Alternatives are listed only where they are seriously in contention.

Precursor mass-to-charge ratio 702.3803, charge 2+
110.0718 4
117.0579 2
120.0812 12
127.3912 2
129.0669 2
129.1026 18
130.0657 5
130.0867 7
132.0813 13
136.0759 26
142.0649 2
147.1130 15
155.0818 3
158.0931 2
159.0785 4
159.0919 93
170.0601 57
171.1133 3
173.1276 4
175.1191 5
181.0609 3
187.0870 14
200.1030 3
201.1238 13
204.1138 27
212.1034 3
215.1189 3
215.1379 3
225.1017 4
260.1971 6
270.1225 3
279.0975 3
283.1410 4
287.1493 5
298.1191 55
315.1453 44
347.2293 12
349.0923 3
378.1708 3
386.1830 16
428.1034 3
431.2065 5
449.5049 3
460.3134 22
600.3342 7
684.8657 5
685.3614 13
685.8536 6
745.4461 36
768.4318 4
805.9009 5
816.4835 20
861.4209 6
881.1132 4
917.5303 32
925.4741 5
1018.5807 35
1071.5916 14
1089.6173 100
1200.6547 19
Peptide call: WQATTAGLDLSLK
P(correct): 99%
Modifications: none | Precursor mass error: +0.3 ppm | Share of listed intensity explained: 67% | Taxon: Homo sapiens | Neutral mass: 1402.746 Da | Order not fixed by the main ion series: W1-Q2, G7-D9
Annotation: 129.0669 [internal-AG] | 129.1026 [y1-H2O] | 130.0867 [y1-NH3] | 147.1130 [y1] | 159.0919 [immonium W] | 171.1133 [internal-GL] | 173.1276 [internal-LS-CO] | 200.1030 [internal-QA] | 201.1238 [internal-LS] | 260.1971 [y2] | 287.1493 [a2] | 298.1191 [b2-NH3] | 315.1453 [b2] | 347.2293 [y3] | 386.1830 [b3] | 460.3134 [y4] | 600.3342 [y12-H2O++] | 745.4461 [y7] | 816.4835 [y8] | 917.5303 [y9] | 1018.5807 [y10] | 1089.6173 [y11] | 1200.6547 [y12-NH3]

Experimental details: Sample: Homo sapiens. Method used for fragmentation: HCD.